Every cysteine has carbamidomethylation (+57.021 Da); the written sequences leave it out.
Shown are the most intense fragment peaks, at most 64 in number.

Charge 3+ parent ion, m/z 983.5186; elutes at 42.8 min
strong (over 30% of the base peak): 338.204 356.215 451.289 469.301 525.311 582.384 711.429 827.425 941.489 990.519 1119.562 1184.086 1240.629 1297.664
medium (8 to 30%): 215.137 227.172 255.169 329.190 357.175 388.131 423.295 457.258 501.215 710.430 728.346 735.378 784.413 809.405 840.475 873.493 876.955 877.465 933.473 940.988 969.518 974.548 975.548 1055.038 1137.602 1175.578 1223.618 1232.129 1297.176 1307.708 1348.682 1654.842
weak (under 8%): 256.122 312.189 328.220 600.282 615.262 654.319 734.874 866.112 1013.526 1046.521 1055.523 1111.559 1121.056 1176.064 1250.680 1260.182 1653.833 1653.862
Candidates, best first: {"[+27.9949]-IITILEEEVQVSVCGLYTYGKPVPGR": "strong"}
Modifications: formylation on the N-terminus
Precursor mass error: -0.9 ppm
Matched intensity: 82%
Bonds covered: 18 of 25
From protein: Alpha-2-macroglobulin (A2M, Q7SIH1)
Residues: 238-263
Protein's organism: Bos taurus
Interpreted peaks:
| m/z | ion |
|---|---|
| 215.137 | internal IT |
| 227.172 | a2 |
| 255.169 | b2 |
| 328.220 | a3 |
| 329.190 | y3 |
| 338.204 | b3-H2O |
| 356.215 | b3 |
| 357.175 | internal EVQ |
| 388.131 | internal EEE |
| 451.289 | b4-H2O |
| 469.301 | b4 |
| 501.215 | internal LEEE |
| 525.311 | y5 |
| 582.384 | b5 |
| 710.430 | y7 |
| 711.429 | b6 |
| 827.425 | y15 2+ |
| 840.475 | b7 |
| 873.493 | y8 |
| 876.955 | y16 2+ |
| 940.988 | y17 2+ |
| 941.489 | y17 2+ iso1 |
| 969.518 | b8 |
| 974.548 | y9 |
| 975.548 | y9 iso1 |
| 990.519 | y18 2+ |
| 1046.521 | y19-NH3 2+ |
| 1055.038 | y19 2+ |
| 1119.562 | y20 2+ |
| 1137.602 | y10 |
| 1175.578 | y21-NH3 2+ |
| 1184.086 | y21 2+ |
| 1232.129 | y22-NH3 2+ |
| 1240.629 | y22 2+ |
| 1250.680 | y11 |
| 1297.176 | y23 2+ |
| 1307.708 | y12 |
| 1653.833 | y15 |
| 1654.842 | y15 iso1 |

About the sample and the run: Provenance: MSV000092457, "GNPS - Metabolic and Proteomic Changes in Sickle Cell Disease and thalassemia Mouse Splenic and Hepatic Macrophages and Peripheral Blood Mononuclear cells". The sample was obtained from Mus musculus. The study asks how macrophage metabolism and proteome are reprogrammed in two mouse models of beta-globin disorders: Berkeley sickle cell mice (Berk-ss) and beta-thalassemia mice (Hbbth3/+). Both are compared with background C57BL6/J mice. Spleen macrophages, liver macrophages and peripheral blood mononuclear cells were profiled by metabolomics and proteomics. Recorded for this sample: material: spleen macrophages; health: beta-thalassemia; genotype: Hbbth3/+ (heterozygous beta1/beta2 globin deletion). The peptides come from proteins digested with trypsin. MS/MS acquired on timsTOF Pro 2.